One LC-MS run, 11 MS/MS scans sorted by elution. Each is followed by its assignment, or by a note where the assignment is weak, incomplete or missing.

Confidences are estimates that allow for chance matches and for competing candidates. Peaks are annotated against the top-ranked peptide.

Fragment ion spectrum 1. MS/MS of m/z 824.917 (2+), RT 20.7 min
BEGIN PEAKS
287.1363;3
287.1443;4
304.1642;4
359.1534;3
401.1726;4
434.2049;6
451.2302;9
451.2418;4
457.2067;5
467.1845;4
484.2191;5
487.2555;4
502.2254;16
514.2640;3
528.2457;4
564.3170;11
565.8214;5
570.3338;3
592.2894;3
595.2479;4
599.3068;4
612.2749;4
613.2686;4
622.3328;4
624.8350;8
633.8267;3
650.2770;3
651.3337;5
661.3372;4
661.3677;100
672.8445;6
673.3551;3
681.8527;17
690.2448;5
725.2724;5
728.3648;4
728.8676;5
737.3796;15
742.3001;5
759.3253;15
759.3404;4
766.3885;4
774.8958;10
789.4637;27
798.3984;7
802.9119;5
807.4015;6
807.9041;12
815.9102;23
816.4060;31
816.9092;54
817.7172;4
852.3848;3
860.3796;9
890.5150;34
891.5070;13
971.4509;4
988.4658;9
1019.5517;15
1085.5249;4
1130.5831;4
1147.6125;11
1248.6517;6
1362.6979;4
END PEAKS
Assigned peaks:
304.16,y2 +ER
451.23,y3 +F
564.32,y4 +L
661.37,y5 +P
789.46,y6 +K
890.52,y7 +T
1019.55,y8 +E
1147.61,y9 +Q
1248.65,y10 +T
624.84,y10++
1362.70,y11 +N
681.85,y11++
287.14,b3 +TGQ
401.17,b4 +N
502.23,b5 +T
759.33,b7 +QE
860.38,b8 +T
988.47,b9 +K
1085.52,b10 +P
434.20,y3-NH3
1130.58,y9-NH3
672.84,y11-H2O++
737.38,y12-NH3++
484.22,b5-H2O
612.27,b6-H2O
613.27,b6-NH3
742.30,b7-NH3
971.45,b9-NH3
728.87,b13-H2O++
815.91,precursor-H2O++
816.41,precursor-NH3++
487.26,internal QETK
816.91,precursor-NH3++ isotope
Sequence: TGQNTQETKPLFER, probability 0.99

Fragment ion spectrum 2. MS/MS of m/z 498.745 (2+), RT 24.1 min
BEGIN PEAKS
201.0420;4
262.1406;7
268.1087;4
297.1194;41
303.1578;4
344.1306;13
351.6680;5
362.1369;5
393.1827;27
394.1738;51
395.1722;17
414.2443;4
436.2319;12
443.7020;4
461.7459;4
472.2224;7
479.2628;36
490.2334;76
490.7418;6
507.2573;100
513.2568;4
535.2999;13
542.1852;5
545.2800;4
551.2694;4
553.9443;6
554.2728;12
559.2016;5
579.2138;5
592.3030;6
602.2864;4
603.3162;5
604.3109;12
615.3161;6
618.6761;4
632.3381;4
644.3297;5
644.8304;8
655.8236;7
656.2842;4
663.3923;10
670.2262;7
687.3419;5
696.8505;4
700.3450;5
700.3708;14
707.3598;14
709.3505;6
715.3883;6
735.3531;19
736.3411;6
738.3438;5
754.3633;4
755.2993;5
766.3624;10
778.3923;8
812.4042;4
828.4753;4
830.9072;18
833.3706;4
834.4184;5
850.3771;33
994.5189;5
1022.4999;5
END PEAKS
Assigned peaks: none
Sequence: no reliable match

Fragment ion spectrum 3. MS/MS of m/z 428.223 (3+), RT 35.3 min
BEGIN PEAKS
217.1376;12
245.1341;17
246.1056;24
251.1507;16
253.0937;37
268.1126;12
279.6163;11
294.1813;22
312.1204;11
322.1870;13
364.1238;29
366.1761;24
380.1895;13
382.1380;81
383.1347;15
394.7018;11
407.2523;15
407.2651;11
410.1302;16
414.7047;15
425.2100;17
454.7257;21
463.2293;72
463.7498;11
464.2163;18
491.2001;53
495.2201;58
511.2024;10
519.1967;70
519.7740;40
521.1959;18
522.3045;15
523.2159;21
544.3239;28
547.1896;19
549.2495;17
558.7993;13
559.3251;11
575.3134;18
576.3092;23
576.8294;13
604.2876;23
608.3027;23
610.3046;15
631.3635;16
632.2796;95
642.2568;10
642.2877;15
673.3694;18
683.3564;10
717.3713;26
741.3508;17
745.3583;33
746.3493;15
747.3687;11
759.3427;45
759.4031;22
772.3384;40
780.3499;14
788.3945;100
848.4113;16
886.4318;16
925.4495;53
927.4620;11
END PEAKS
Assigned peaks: none
Sequence: no reliable match

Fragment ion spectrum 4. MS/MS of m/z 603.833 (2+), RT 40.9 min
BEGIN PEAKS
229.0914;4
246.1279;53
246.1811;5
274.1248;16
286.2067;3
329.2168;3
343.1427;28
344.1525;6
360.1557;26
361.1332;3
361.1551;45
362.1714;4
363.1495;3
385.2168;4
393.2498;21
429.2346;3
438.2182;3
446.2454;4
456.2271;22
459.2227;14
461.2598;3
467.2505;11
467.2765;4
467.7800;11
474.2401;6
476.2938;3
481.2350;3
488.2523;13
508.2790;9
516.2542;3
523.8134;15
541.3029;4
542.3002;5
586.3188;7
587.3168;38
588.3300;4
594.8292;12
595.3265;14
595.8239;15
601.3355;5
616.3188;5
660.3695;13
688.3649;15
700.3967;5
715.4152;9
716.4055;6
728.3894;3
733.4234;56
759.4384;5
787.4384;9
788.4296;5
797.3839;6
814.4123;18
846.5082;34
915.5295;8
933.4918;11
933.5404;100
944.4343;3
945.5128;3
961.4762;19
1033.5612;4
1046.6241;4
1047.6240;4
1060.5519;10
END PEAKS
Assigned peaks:
246.18,y2 +VK
393.25,y3 +F
508.28,y4 +D
733.42,y6 +KP
846.51,y7 +L
933.54,y8 +S
467.28,y8++
1046.62,y9 +I
523.81,y9++
274.12,b2 +C(cam)I
361.16,b3 +S
474.24,b4 +L
814.41,b7 +KPD
961.48,b8 +F
481.24,b8++
1060.55,b9 +V
587.32,y5-H2O
715.42,y6-H2O
716.41,y6-NH3
915.53,y8-H2O
343.14,b3-H2O
456.23,b4-H2O
797.38,b7-NH3
246.13,a2
446.25,a4
933.49,a8
594.83,precursor-H2O++
595.33,precursor-NH3++
329.22,internal SLK
360.16,internal PDF
362.17,internal DFV
459.22,internal PDFV
488.25,internal KPDF
595.82,precursor-NH3++ isotope
1047.62,y9 isotope
Sequence: C(cam)ISLKPDFVK, probability 0.98

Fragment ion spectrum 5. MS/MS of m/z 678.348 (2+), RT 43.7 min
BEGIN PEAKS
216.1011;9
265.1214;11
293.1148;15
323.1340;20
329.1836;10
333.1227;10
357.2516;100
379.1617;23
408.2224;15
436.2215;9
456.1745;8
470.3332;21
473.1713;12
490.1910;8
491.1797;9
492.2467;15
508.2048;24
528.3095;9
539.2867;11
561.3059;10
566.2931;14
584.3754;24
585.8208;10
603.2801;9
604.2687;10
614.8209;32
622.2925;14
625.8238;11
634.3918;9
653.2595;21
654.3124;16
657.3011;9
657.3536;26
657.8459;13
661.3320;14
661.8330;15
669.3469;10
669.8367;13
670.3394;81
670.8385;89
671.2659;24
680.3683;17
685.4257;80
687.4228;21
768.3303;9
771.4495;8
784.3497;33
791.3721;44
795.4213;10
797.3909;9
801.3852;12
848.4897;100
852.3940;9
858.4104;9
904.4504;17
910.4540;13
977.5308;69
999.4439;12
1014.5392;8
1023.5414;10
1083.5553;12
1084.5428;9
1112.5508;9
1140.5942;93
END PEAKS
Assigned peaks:
357.25,y3 +IPK
685.43,y6 +NLT
848.49,y7 +Y
293.11,b2 +YE
508.20,b4 +NT
671.27,b5 +Y
999.44,b8 +NLT
490.19,b4-H2O
491.18,b4-NH3
653.26,b5-H2O
265.12,a2
379.16,a3
669.35,precursor-H2O++
669.84,precursor-NH3++
329.18,internal NLT
492.25,internal TYNL
Sequence: YENTYNLTIPK, probability 0.50; or something else, probability 0.50

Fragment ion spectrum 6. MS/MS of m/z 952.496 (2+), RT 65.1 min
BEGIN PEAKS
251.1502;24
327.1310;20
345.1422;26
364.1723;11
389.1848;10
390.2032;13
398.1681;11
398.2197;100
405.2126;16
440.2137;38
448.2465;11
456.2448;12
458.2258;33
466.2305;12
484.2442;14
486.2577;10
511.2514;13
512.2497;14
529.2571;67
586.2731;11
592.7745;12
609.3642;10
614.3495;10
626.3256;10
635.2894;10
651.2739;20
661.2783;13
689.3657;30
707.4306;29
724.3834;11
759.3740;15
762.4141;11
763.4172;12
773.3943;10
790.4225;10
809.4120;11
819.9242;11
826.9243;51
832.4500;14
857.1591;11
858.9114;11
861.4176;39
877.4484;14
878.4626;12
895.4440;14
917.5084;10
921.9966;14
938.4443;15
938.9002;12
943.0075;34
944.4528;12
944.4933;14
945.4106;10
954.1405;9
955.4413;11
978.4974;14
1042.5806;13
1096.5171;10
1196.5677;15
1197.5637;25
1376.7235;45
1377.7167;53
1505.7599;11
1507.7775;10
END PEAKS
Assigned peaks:
651.27,y5
861.42,y7 +PI
1196.57,y10 +TYA
1505.76,y13 +PLV
826.92,y14++ +F
895.44,y15++ +H
251.15,b2 +IH
398.22,b3 +F
707.43,b6 +PLV
1042.58,b9 +TYA
327.13,internal SQE-H2O
345.14,internal SQE
1197.56,y10 isotope
Sequence: IHFPLVTYAPIC(cam)SQEK isolated at M+1, probability 0.65; or something else, probability 0.35

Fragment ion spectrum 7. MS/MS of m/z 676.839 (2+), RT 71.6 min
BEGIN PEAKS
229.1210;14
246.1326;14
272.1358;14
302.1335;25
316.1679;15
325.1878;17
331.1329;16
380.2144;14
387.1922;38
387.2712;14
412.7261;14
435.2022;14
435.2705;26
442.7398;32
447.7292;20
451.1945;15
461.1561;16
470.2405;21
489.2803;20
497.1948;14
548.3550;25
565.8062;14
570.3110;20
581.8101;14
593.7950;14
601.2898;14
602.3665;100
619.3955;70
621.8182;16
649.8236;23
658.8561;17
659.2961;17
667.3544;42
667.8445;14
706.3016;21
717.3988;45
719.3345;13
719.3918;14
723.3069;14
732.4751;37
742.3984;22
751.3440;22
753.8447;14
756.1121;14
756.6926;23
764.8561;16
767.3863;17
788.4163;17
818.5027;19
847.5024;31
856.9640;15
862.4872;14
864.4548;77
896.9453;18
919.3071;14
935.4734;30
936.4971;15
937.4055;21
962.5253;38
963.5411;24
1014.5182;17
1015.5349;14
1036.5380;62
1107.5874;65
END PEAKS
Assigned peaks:
435.27,y3 +FIR
548.36,y4 +L
619.40,y5 +A
732.48,y6 +L
847.50,y7 +D
962.53,y8 +D
602.37,y5-NH3
Sequence: SDSTDDLALFIR, probability 0.95

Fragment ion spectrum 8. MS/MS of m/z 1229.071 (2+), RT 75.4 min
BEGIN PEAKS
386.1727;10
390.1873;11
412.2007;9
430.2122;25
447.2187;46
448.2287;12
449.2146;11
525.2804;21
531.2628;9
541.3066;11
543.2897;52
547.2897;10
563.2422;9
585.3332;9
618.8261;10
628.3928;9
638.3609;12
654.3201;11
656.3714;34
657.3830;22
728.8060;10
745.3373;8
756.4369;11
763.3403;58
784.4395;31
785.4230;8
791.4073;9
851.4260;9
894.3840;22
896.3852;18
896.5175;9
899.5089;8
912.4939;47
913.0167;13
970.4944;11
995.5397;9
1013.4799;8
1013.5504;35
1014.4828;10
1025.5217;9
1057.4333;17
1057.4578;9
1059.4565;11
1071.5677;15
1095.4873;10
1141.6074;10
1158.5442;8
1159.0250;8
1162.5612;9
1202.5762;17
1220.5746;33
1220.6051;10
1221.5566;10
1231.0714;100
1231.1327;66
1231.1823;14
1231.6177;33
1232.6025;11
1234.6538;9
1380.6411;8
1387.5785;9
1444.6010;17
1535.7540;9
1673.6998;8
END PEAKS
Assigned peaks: none
Sequence: unknown

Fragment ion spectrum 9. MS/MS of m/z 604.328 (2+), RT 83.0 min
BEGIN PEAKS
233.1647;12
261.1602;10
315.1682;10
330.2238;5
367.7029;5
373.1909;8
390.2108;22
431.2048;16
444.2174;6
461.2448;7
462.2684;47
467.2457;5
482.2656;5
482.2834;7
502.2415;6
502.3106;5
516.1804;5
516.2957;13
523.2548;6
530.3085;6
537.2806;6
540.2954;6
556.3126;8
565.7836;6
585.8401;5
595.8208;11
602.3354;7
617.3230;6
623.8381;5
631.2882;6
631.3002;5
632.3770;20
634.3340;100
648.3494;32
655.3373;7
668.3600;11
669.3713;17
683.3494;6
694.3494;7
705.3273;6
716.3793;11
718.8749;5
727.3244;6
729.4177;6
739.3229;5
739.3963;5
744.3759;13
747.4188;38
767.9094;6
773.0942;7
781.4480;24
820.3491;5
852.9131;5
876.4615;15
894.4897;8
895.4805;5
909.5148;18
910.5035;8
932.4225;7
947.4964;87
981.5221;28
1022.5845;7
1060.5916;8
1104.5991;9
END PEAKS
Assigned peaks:
390.21,y3 +WGK
537.28,y4 +F
634.33,y5 +P
747.42,y6 +L
876.46,y7 +E
947.50,y8 +A
1060.59,y9 +L
261.16,b2 +FL
461.24,b4 +AE
373.19,y3-NH3
556.31,b5-H2O
233.16,a2
595.82,precursor-NH3++
431.20,internal PFW
Sequence: FLAELPFWGK, probability 0.98

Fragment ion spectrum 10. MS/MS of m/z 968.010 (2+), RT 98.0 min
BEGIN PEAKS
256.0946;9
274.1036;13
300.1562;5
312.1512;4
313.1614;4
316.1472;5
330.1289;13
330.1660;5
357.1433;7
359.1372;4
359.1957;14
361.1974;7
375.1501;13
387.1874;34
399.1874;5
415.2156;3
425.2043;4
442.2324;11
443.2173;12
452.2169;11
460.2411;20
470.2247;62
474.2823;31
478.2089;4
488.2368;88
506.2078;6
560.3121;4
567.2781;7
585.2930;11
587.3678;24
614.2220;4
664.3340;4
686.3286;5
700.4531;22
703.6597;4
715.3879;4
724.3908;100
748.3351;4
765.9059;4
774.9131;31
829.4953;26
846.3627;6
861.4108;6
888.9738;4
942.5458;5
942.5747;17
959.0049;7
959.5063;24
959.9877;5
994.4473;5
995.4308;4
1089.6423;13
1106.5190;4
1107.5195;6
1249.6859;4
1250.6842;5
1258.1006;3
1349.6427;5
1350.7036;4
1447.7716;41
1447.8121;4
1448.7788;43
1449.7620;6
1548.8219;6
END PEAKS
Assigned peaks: none
Sequence: no peptide assigned

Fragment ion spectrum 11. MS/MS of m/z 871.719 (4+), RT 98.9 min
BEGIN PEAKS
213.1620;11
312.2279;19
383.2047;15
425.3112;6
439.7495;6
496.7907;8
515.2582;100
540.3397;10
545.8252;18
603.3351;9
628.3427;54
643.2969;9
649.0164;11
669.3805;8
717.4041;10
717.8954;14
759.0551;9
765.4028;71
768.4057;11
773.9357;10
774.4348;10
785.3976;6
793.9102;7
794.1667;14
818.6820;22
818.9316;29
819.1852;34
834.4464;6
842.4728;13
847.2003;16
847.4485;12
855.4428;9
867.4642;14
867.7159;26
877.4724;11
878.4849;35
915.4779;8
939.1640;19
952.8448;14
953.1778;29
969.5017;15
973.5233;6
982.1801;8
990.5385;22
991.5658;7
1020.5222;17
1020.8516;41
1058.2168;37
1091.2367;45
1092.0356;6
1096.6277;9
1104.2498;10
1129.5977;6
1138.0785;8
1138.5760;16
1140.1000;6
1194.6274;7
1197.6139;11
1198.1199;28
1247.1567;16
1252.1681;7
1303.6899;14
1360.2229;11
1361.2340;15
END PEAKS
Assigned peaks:
213.16,b2 +VI
312.23,b3 +V
425.31,b4 +L
540.34,b5 +D
669.38,b6 +E
855.44,b8 +AD
1096.63,b10 +KL
969.50,b17++
1140.10,b20++ +LLD
1252.17,b22-H2O++
Sequence: VIVLDEADKLLSQDFNHLLDELLFAMPNDR, probability 0.60; or something else, probability 0.40

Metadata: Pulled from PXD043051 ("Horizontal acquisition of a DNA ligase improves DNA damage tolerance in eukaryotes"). Source organism: Adineta vaga. The sample: material: whole animal soluble protein extract. The sample was digested using trypsin. Mass spectrometer: timsTOF Pro.